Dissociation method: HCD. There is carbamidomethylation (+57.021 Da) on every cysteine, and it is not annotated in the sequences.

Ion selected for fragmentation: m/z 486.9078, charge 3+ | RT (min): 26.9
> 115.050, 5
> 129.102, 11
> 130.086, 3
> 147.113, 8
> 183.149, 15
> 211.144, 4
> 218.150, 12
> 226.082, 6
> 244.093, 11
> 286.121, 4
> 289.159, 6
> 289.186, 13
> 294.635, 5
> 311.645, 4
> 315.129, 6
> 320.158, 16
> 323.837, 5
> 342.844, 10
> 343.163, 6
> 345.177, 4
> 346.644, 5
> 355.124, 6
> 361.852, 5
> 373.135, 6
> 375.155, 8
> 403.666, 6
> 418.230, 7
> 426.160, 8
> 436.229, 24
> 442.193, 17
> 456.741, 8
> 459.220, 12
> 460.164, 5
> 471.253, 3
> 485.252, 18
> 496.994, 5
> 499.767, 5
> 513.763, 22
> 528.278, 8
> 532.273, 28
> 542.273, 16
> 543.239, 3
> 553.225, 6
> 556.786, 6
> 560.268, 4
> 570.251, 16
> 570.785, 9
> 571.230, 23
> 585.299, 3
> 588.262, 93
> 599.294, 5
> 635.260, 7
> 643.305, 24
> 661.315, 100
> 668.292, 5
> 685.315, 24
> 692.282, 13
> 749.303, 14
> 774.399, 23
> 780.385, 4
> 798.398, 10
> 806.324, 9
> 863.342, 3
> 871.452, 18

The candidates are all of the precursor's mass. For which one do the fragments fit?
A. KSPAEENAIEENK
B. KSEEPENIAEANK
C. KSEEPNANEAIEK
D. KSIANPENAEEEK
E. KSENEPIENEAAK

Answer: E
Matches (b and y ions) = 1 for A, 3 for B, 5 for C, 1 for D and 16 for E.

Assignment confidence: almost certain
Ion assignments: {"y1": 147.113, "y2": 218.150, "y3": 289.186, "y4": 418.230, "y5": 532.273, "y6": 661.315, "y7": 774.399, "y8": 871.452, "y8++": 436.229, "b3": 345.177, "b4": 459.220, "b5": 588.262, "b5++": 294.635, "b6": 685.315, "b6++": 343.163, "b7": 798.398, "y1-H2O": 129.102, "y1-NH3": 130.086, "y6-H2O": 643.305, "b4-NH3": 442.193, "b5-H2O": 570.251, "b5-NH3": 571.230, "b5-NH3++": 286.121, "b6-NH3": 668.292, "b7-H2O": 780.385, "a5": 560.268, "PI-CO internal": 183.149, "PI internal": 211.144, "EN-H2O internal": 226.082, "EN internal": 244.093, "NEA internal": 315.129, "ENE-H2O internal": 355.124, "ENE internal": 373.135, "SENE internal": 460.164}